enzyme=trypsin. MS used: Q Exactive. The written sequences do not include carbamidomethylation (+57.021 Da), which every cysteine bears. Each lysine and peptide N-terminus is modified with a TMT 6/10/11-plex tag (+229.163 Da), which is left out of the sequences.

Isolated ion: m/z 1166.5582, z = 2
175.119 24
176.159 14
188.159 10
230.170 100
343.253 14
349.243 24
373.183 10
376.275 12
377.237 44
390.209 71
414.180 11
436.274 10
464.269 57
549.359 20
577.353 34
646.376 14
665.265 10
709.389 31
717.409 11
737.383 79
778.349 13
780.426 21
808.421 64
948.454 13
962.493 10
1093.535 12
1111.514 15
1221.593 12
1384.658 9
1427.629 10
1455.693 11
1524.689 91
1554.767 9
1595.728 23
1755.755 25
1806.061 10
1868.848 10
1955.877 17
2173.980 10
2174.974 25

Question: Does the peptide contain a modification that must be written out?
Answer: No, none to report.

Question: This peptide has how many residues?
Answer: 18 residues long.

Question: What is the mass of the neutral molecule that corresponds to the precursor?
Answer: Taking the proton mass 1.00728 off the m/z and then multiplying by 2 gives 2331.102 Da.

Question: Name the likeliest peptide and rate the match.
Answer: FSLCAPGMQYAVLCDNTR 99%

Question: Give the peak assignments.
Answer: 175.12 -> y1, 390.21 -> y3, 665.27 -> y5, 778.35 -> y6, 948.45 -> y8, 1111.51 -> y9, 1427.63 -> y12, 1524.69 -> y13, 1595.73 -> y14, 1755.76 -> y15, 1868.85 -> y16, 1955.88 -> y17, 377.24 -> b1, 464.27 -> b2, 577.35 -> b3, 737.38 -> b4, 808.42 -> b5, 962.49 -> b7, 1093.54 -> b8, 1221.59 -> b9, 1384.66 -> b10, 1455.69 -> b11, 1554.77 -> b12, 373.18 -> y3-NH3, 349.24 -> a1, 436.27 -> a2, 549.36 -> a3, 709.39 -> a4, 780.43 -> a5, 414.18 -> int(PGMQ), 230.17 -> whole tag

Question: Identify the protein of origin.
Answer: NudC domain-containing protein 1 (NEMVEDRAFT_v1g235501, A7SHY3), residues 501 to 518; number of other genes with the same peptide: 1.